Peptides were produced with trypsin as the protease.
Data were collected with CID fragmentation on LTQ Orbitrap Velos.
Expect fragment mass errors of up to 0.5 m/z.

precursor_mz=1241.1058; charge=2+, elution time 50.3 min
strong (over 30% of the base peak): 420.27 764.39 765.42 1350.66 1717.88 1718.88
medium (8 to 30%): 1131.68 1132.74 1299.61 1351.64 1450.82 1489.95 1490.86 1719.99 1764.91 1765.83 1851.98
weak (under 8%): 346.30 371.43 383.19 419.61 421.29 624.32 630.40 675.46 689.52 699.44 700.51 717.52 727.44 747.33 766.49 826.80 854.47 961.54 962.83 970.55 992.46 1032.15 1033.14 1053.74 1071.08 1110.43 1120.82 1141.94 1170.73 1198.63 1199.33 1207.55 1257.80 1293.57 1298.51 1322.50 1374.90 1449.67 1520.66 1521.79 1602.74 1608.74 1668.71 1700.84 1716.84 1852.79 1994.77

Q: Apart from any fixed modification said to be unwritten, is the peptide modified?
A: Yes, the peptide is modified: an iTRAQ 8-plex tag on the N-terminus and carbamidomethylation on C18.

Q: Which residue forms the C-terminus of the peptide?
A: It is arginine (R).

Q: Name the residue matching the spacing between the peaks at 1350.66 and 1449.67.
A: Gap of 99.01 observed, consistent with residue mass 99.07 for valine (V).

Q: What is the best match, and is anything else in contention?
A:
* (itraq8)-DPLSPFAVGGEDLDPFGC(cam)QR | 0.99

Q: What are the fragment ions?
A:
m/z 764.39: y6
m/z 420.27: b1
m/z 1717.88: b14
m/z 765.42: y6 13C
m/z 1718.88: b14 13C
m/z 1350.66: y12
m/z 1765.83: y16 13C
m/z 1764.91: y16
m/z 1131.68: b8
m/z 1851.98: y17
m/z 1489.95: b12
m/z 1132.74: b8 13C
m/z 1351.64: y12 13C
m/z 1490.86: b12 13C
m/z 699.44: b4-H2O
m/z 961.54: b6
m/z 992.46: y8
m/z 1449.67: y13
m/z 1852.79: y17 13C
m/z 1602.74: b13
m/z 421.29: b1 13C
m/z 717.52: b4
m/z 1293.57: y11
m/z 1374.90: b11
m/z 1700.84: b14-NH3
m/z 1170.73: b9-H2O
m/z 630.40: b3
m/z 747.33: y6-NH3
m/z 1520.66: y14
m/z 1521.79: y14 13C
m/z 689.52: a4

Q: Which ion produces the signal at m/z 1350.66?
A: mz=1350.66; ion=y12; description=the last 12 residues (GGEDLDPFGCQR), charge 1+

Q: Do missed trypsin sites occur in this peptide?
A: None present.